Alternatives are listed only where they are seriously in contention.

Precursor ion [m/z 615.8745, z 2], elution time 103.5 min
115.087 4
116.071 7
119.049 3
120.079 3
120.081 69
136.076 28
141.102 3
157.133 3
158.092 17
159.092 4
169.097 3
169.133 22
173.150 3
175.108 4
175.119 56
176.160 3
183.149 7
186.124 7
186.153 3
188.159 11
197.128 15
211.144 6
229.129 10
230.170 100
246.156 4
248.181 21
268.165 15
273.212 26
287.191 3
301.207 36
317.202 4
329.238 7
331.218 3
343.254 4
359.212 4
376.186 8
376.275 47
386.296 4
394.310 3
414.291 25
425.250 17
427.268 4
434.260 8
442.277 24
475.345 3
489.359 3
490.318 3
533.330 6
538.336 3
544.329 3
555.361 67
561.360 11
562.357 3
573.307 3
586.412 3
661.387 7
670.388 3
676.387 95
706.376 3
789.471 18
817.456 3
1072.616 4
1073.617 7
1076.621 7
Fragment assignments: y1 at 175.119; y2 at 246.156; y4 at 442.277; y5 at 555.361; y6 at 670.388; y7 at 817.456; b1 at 301.207; b2 at 414.291; b3 at 561.360; b4 at 676.387; b5 at 789.471; y1-NH3 at 158.092; y2-NH3 at 229.129; y4-NH3 at 425.250; y5-NH3 at 538.336; a1 at 273.212; a2 at 386.296; PV-CO internal at 169.133; IP-CO internal at 183.149; PV internal at 197.128; IP internal at 211.144; PVA internal at 268.165; LFD internal at 376.186; imm. F at 120.081; whole tag at 230.170
Match: (tmt)-ALFDIPVAR - very strong, 99%
Modified residues: a TMT 6/10/11-plex tag on the N-terminus
Calculated mass: 1229.7335 Da
Bond coverage: 7 of 8
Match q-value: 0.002

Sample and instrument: Digest: trypsin. The mass spectrometer used was Q Exactive, with HCD as the fragmentation method.